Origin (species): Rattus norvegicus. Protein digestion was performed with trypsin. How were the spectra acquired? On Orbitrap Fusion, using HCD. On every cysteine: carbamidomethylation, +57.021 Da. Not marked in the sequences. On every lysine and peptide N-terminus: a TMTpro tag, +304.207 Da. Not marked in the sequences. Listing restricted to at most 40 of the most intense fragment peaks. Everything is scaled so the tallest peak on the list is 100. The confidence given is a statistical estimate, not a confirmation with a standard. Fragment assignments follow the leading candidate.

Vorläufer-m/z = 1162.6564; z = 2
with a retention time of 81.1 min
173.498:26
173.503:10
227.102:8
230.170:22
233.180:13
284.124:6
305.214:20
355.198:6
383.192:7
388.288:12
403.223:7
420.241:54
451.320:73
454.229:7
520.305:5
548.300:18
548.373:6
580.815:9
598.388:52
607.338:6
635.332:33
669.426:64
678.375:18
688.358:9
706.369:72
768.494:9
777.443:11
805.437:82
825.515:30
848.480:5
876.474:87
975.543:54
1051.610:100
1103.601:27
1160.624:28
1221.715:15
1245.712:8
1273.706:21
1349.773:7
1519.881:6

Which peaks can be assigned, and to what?
451.320 y1 | 598.388 y2 | 669.426 y3 | 768.494 y4 | 825.515 y5 | 1051.610 y7 | 1221.715 y9 | 1349.773 y10 | 1519.881 y12 | 420.241 b1 | 548.300 b2 | 635.332 b3 | 706.369 b4 | 805.437 b5 | 876.474 b6 | 975.543 b7 | 1103.601 b8 | 1160.624 b9 | 1273.706 b10 | 688.358 b4-H2O | 520.305 a2 | 607.338 a3 | 678.375 a4 | 777.443 a5 | 848.480 a6 | 1245.712 a10 | 227.102 int PE | 284.124 int PEG | 383.192 int PEGV | 454.229 int PEGVA | 305.214 whole tag

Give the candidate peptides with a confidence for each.
DQSAVAVQGLPEGVAFK
ID confidence: 99%
Other possibilities: -